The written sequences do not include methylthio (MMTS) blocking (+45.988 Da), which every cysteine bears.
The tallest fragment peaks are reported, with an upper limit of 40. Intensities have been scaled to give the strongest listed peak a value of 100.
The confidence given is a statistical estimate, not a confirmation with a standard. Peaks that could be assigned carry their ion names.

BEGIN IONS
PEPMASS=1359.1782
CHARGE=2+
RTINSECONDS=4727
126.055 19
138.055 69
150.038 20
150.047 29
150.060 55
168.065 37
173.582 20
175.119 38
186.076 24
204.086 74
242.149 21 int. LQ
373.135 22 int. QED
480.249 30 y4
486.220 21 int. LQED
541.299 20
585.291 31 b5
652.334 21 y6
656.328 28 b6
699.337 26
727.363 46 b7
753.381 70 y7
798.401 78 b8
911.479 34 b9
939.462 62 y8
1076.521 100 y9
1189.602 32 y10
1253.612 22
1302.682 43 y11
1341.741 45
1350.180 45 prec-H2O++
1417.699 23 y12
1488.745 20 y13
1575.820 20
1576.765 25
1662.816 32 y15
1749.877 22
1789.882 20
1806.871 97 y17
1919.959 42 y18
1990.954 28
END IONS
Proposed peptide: VLQEDAAALGSSSADLLHWTTATTMK
Estimated confidence: 99%
Mods: none
Elemental formula: C117H189N31O41S
Mass error: +1.5 ppm
Matched intensity: 59%
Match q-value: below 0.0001

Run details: Sample organism: Mus musculus. Lacrimal glands lysed in 8 M urea buffer, sonicated; 200 µg protein digested with trypsin/Lys-C on S-Trap; nanoLC (C18, 120 min gradient) on Orbitrap Fusion, DDA top-20 HCD, label-free quantitation. Conditions of this sample: material: lacrimal gland; strain: NOR/LtJ (NOD-derived); health: Sjögren's disease model (dry eye); time: 38 weeks of age; extract: urea lysate, S-Trap tryptic digest. Protease for the digest: trypsin. The instrument in this experiment was Orbitrap Fusion ETD; ions were fragmented by HCD.